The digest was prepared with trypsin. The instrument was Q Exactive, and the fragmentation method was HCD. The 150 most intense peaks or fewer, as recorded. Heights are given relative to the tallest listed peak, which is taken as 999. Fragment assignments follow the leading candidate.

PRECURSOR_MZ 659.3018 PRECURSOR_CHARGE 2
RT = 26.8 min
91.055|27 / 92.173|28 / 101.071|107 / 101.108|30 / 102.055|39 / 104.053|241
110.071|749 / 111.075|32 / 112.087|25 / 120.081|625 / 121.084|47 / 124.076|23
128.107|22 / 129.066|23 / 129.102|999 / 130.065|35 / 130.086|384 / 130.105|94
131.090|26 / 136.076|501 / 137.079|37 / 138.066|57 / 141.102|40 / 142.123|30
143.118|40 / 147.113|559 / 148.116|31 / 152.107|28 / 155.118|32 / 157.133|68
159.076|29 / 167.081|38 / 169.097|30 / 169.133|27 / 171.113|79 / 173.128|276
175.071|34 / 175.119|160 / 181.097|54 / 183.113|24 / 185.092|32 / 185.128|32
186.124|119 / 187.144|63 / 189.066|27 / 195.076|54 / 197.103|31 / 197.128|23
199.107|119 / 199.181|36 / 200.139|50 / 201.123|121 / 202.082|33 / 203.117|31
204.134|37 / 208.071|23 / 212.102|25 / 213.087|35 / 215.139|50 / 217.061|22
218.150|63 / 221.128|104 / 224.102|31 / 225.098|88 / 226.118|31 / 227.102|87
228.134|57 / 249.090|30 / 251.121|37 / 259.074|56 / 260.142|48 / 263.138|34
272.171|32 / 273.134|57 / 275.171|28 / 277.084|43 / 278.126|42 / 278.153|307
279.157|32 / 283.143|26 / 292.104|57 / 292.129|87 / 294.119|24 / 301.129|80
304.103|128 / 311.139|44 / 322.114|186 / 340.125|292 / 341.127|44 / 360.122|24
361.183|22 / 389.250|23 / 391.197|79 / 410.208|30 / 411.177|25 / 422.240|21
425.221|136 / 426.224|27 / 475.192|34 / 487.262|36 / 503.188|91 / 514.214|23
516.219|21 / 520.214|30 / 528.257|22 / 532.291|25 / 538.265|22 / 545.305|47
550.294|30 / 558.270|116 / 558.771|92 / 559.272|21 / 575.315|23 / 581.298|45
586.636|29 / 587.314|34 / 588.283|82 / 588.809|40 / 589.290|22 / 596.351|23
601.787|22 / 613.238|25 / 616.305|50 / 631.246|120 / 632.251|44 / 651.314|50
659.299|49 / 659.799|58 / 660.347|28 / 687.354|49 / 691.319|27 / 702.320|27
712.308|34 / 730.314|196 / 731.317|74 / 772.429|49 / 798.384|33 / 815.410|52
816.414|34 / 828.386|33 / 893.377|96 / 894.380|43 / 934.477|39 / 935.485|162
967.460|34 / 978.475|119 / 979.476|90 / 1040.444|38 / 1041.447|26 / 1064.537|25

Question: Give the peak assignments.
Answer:
mz,ion
147.113,y1
278.153,y2
425.221,y3
588.283,y4
687.354,y5
815.410,y6
978.475,y7
558.270,y8++
601.787,y9++
340.125,b3
503.188,b4
631.246,b5
730.314,b6
893.377,b7
1040.444,b8
129.102,y1-H2O
130.086,y1-NH3
260.142,y2-H2O
798.384,y6-NH3
322.114,b3-H2O
613.238,b5-H2O
712.308,b6-H2O
175.071,a2
475.192,a4
702.320,a6
659.299,parent++
197.103,int SH-CO
200.139,int QV-CO
225.098,int SH
228.134,int QV
263.138,int VY
273.134,int HY-CO
283.143,int YF-CO
292.129,int YQ
301.129,int HY
311.139,int YF
391.197,int YQV
410.208,int VYF
516.219,int SHYQ
528.257,int HYQV
538.265,int QVYF
101.071,Q immonium
101.108,K immonium
104.053,M immonium
110.071,H immonium
120.081,F immonium
136.076,Y immonium
111.075,H immonium isotope
121.084,F immonium isotope
130.105,y1-H2O isotope
131.090,y1-NH3 isotope
137.079,Y immonium isotope
148.116,y1 isotope
279.157,y2 isotope
341.127,b3 isotope
426.224,y3 isotope
558.771,y8++ isotope
559.272,y8++ 2nd isotope
589.290,y4 isotope
632.251,b5 isotope
659.799,parent++ isotope
731.317,b6 isotope
816.414,y6 isotope
894.380,b7 isotope
979.476,y7 isotope
1041.447,b8 isotope

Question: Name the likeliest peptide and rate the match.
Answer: DSHYQVYFMK 0.99